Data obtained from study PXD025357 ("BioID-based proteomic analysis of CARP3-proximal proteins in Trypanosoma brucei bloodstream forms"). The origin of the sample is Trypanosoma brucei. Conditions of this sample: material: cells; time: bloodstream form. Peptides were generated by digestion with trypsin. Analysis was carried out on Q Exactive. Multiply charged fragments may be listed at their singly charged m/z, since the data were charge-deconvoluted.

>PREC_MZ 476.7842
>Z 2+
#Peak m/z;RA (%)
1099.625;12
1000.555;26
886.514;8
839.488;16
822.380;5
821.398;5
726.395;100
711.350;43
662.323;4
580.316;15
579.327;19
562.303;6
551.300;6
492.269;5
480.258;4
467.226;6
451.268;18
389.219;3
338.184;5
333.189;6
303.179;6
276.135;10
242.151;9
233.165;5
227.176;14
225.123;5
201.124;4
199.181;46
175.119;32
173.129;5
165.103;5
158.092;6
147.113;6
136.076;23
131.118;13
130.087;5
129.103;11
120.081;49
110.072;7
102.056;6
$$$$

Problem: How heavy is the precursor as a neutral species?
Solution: 951.554 Da, which is the difference m/z − 1.00728 multiplied by 2.

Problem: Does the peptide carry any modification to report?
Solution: Nope.

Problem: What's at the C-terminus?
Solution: R = arginine.

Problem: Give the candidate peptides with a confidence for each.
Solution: LLFQLYR
Certainty: confident

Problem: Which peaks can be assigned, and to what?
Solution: imm(F) at 120.081 | imm(Y) at 136.076 | y_1-NH3 at 158.092 | y_1 at 175.119 | a_2 at 199.181 | b_2 at 227.176 | int QL at 242.151 | int FQ at 276.135 | y_2 at 338.184 | int LFQ at 389.219 | y_3 at 451.268 | y_4-NH3 at 562.303 | y_4 at 579.327 | y_5 at 726.395